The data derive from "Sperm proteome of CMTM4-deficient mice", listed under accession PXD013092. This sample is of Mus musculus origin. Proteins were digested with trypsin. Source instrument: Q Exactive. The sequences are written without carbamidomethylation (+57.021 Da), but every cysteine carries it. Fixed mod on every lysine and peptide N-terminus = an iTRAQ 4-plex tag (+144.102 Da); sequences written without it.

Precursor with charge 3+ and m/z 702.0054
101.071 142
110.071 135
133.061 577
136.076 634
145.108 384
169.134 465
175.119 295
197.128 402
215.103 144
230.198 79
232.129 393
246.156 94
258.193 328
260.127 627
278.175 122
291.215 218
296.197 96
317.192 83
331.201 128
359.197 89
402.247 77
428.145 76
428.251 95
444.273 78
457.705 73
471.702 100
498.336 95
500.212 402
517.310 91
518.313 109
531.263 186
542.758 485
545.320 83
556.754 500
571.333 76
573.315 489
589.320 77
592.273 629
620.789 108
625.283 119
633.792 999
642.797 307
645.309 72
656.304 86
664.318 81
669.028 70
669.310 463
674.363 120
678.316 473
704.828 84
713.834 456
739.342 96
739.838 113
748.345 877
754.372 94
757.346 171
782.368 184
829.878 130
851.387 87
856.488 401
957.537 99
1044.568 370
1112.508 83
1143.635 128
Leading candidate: DRDNHCGLATAASYPVVN (secure)
PTMs: only the fixed ones; Calculated monoisotopic mass: 2102.9925 Da; Mass error: +0.9 ppm; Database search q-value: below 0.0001; From protein: Procathepsin L (Ctsl, P06797); Location: 317-334; Measured neutral mass: 2102.994 Da; Stretches of unproven order: D1-D3
Fragment matches: y1 +N = 133.061, y2 +V = 232.129, y3 +V = 331.201, y4 +P = 428.251, b3 +DRD = 531.263, b4 +N = 645.309, b5 +H = 782.368, b6(2+) +C = 471.702, b7(2+) +G = 500.212, b8 +L = 1112.508, b8(2+) = 556.754, b9(2+) +A = 592.273, b10(2+) +T = 642.797, b11(2+) +A = 678.316, b12(2+) +A = 713.834, b13(2+) +S = 757.346, y2-NH3 = 215.103, b10-H2O(2+) = 633.792, b11-H2O(2+) = 669.310, b12-H2O(2+) = 704.828, b13-H2O(2+) = 748.345, b14-H2O(2+) = 829.878, a5 = 754.372, int PV-CO = 169.134, int PV = 197.128, int PVV = 296.197, imm. H = 110.071, imm. Y = 136.076, tag ion = 145.108